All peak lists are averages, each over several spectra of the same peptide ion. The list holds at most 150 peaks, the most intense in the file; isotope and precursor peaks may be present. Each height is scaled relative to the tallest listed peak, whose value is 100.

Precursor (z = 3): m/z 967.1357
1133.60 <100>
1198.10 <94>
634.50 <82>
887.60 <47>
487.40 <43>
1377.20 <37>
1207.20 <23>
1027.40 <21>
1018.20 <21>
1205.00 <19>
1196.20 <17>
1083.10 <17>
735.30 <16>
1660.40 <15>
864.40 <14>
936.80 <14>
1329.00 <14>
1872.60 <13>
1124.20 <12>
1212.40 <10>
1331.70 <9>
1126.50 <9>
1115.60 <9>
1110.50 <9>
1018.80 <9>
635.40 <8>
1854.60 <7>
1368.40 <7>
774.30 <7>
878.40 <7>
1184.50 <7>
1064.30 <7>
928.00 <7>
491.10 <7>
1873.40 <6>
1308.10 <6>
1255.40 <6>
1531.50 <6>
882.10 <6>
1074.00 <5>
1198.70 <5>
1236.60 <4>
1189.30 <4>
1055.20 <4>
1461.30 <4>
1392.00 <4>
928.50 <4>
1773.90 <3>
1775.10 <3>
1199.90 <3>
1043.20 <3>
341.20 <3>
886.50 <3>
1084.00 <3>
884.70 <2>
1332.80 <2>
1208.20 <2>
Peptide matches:
#1 IETFPADLDSLEEAEIVYETFPGWK, probability 0.99
PTMs: none | Calculated mass: 2898.3851 Da | Explained intensity: 82% | Bonds covered: 12 of 24 | Source protein: Adenylosuccinate synthetase (ade2, Q02787) | Position in protein: 363-387 | Residues the ladder does not order: I1-E2, T3-F4, P5-D7, L8-E12, E13-A14, E15-I16, P22-W24
Fragment matches: 487.40 = y4; 491.10 = b4; 634.50 = y5; 635.40 = y5+i; 735.30 = y6; 774.30 = b7; 864.40 = y7; 878.40 = b16-18(2+); 887.60 = b16(2+) or b8; 928.00 = b17-18(2+); 936.80 = b17(2+); 1018.20 = b18(2+); 1027.40 = y8; 1074.00 = b19-18(2+); 1083.10 = b19(2+); 1126.50 = y9; 1133.60 = b20(2+); 1184.50 = b11-18; 1196.20 = y21-18(2+); 1198.10 = b21-18(2+); 1205.00 = y21(2+); 1207.20 = b21(2+); 1329.00 = y23(2+); 1331.70 = b12; 1332.80 = b12+i; 1377.20 = b24(2+); 1531.50 = b14; 1773.90 = b16; 1775.10 = b16+i; 1872.60 = b17; 1873.40 = b17+i

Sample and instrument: The sample originates from Schizosaccharomyces pombe. Note that fragmentation was by CID. Fragment tolerance: 0.5 m/z.